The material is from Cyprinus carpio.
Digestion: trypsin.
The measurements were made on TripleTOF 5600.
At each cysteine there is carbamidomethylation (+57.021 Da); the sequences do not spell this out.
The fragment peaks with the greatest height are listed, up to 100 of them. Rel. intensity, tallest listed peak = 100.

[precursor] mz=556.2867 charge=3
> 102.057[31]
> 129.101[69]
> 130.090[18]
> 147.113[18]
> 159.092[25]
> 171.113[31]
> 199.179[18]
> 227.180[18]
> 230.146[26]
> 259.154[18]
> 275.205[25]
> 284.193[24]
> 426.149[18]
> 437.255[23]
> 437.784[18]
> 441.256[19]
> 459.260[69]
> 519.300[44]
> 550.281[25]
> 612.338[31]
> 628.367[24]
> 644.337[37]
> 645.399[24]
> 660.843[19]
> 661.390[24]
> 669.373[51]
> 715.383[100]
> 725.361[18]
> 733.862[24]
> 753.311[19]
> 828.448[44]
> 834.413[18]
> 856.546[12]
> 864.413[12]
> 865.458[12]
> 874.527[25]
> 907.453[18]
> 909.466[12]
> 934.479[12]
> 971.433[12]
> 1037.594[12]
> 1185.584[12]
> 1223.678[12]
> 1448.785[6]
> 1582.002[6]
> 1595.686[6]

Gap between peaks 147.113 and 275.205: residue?
Spacing 128.092 -> lysine (K), residue mass 128.095.

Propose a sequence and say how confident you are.
EAENWYTKQLEKK
Chance of being right: 99%

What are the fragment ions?
129.101 (y1-H2O), 669.373 (y10++), 519.300 (y8++), 612.338 (y9++), 275.205 (y2), 550.281 (precursor-H2O+++), 874.527 (y7), 159.092 (immonium W), 628.367 (y5-NH3), 645.399 (y5), 660.843 (y10-NH3++), 147.113 (y1), 725.361 (y11-NH3++), 1037.594 (y8), 1223.678 (y9)

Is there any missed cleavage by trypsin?
2 missed: after K8 and K12.